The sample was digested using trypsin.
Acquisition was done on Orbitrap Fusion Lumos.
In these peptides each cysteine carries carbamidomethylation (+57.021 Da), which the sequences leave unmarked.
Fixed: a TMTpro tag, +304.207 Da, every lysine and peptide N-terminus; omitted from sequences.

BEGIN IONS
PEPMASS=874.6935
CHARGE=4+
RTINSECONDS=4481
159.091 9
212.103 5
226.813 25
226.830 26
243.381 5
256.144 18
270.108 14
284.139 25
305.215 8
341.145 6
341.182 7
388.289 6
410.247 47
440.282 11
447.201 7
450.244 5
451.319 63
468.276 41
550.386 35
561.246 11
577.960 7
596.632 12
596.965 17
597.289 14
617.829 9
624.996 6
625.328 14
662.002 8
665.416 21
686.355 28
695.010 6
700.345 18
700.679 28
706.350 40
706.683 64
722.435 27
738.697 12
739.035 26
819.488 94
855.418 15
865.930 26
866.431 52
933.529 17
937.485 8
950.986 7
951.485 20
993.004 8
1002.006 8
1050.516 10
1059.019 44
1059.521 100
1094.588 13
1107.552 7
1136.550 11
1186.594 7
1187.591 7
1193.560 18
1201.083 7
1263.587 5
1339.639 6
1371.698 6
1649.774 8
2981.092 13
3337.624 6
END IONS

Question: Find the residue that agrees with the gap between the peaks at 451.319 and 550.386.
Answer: The two peaks differ by 99.067; this matches valine (V), residue mass 99.068.

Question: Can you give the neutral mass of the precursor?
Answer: 3494.745 Da, calculated as (m/z − 1.00728) × 4.

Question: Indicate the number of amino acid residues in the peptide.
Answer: Residue count: 25.

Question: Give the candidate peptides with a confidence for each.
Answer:
#1 YPNDQVGRHPFDGITDPWYNPGDVK (0.99)

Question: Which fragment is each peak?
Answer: immonium W (159.09), internal-PN (212.10), internal-PW-CO (256.14), internal-PGD (270.11), internal-PW (284.14), cleaved tag (305.22), y5++ (410.25), a1 (440.28), internal-PWY (447.20), y1 (451.32), b1 (468.28), y2 (550.39), internal-PWYN (561.25), b13+++ (596.63), b13+++ isotope (596.97), b8++ (617.83), y3 (665.42), b9++ (686.36), b16+++ (706.35), b16+++ isotope (706.68), y4 (722.44), b17+++ (738.70), b17+++ isotope (739.04), y5 (819.49), b12++ (865.93), b12++ isotope (866.43), y6 (933.53), b14++ (950.99), b16-NH3++ (1050.52), b16++ (1059.02), b16++ isotope (1059.52), b17++ (1107.55), b9 (1371.70)

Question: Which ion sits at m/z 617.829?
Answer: m/z 617.829 is identified as b8++, representing the first 8 residues (YPNDQVGR), charge 2+.